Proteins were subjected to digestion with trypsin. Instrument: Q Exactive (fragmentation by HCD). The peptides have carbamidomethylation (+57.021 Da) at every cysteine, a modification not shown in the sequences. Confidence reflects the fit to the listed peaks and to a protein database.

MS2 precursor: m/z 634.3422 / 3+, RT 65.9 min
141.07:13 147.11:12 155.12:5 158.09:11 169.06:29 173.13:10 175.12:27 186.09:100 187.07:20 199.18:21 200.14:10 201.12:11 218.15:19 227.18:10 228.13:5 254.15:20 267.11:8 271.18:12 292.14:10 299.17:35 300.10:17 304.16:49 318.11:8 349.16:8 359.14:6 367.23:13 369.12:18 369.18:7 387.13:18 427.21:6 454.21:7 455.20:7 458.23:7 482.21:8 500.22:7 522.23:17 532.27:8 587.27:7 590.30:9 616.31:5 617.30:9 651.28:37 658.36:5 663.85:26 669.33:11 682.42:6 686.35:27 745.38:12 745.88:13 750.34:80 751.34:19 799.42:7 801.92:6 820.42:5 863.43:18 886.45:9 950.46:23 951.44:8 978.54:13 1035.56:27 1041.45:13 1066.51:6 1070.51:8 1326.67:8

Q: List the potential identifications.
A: ANIIYPGHGPVIHNAEAK
Chance of being right: 99%

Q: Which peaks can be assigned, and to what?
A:
* 147.11 = y_1
* 158.09 = a_2
* 169.06 = b_2-NH3
* 186.09 = b_2
* 200.14 = y_2-H2O
* 201.12 = y_2-NH3
* 218.15 = y_2
* 254.15 = int. GPV
* 271.18 = a_3
* 292.14 = int. PGH
* 299.17 = b_3
* 349.16 = int. PGHG
* 367.23 = int. GPVI
* 455.20 = int. YPGH
* 532.27 = y_5
* 663.85 = y_13(2+)
* 669.33 = y_6
* 745.38 = y_14(2+)
* 745.88 = y_14(2+) iso1
* 801.92 = y_15(2+)
* 978.54 = y_9
* 1035.56 = y_10
Likely interfering peptide: EGMSIVEAM[+15.9949]ER/2 at m/z 634.29, with y_1 175.12, b_2 187.07, y_2 304.16, b_3 318.11, y_4 522.23, b_6 617.30, y_5 651.28, y_6 750.34, y_8 950.46